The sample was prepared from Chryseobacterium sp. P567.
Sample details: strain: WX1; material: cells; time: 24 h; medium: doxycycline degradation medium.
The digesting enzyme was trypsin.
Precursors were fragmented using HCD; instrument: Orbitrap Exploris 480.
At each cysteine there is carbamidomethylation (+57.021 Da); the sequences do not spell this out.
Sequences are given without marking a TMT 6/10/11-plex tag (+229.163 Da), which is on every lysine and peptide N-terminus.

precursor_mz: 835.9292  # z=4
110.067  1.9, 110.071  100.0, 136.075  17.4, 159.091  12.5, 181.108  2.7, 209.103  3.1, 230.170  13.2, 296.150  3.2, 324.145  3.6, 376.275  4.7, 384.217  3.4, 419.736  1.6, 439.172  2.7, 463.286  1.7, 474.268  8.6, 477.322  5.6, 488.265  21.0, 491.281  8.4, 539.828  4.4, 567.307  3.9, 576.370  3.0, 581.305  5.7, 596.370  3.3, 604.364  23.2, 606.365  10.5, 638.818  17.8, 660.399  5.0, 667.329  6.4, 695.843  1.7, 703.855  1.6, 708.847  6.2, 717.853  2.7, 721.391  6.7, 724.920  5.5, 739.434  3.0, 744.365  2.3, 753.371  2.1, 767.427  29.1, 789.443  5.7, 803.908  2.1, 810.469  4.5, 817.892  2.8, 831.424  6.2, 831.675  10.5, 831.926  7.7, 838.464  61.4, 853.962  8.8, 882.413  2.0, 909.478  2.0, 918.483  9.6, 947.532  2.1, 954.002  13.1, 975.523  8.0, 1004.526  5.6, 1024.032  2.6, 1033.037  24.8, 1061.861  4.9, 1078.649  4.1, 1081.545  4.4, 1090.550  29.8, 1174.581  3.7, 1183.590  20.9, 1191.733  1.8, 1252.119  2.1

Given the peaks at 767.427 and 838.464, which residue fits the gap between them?
The step is 71.037; alanine (A) has residue mass 71.037 and matches it.

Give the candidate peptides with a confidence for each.
GGFIYAHWDGTAEEEEQIKDETK 99%

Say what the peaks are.
110.07 [Imm-H]; 136.08 [Imm-Y]; 159.09 [Imm-W]; 181.11 [AH-CO internal]; 209.10 [AH internal]; 230.17 [tag ion]; 296.15 [HW-CO internal]; 324.15 [HW internal]; 376.28 [y1]; 439.17 [HWD internal]; 463.29 [a3]; 477.32 [y2]; 488.27 [b7 2+]; 491.28 [b3]; 539.83 [y5 2+]; 576.37 [a4]; 581.31 [b8 2+]; 596.37 [y6 2+]; 604.36 [b4]; 606.37 [y3]; 638.82 [b9 2+]; 660.40 [y7 2+]; 667.33 [b10 2+]; 708.85 [b11-H2O 2+]; 717.85 [b11 2+]; 721.39 [y4]; 724.92 [y8 2+]; 739.43 [a5]; 744.37 [b12-H2O 2+]; 753.37 [b12 2+]; 767.43 [b5]; 789.44 [y9 2+]; 810.47 [a6]; 817.89 [b13 2+]; 831.42 [prec-H2O 4+]; 831.68 [prec-NH3 4+]; 831.93 [prec-NH3 4+ iso1]; 838.46 [b6]; 853.96 [y10 2+]; 882.41 [b14 2+]; 909.48 [y11-H2O 2+]; 918.48 [y11 2+]; 947.53 [a7]; 954.00 [y12 2+]; 975.52 [b7]; 1004.53 [y13 2+]; 1024.03 [y14-H2O 2+]; 1033.04 [y14 2+]; 1078.65 [y5]; 1081.55 [y15-H2O 2+]; 1090.55 [y15 2+]; 1174.58 [y16-H2O 2+]; 1183.59 [y16 2+]; 1191.73 [y6]; 1252.12 [y17 2+]

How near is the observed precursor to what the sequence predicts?
The error is +0.3 ppm relative to the theoretical m/z of 835.9290.

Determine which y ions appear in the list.
y1, y2, y3, y4, y5, y6, y7, y8, y9, y10, y11, y12, y13, y14, y15, y16 and y17.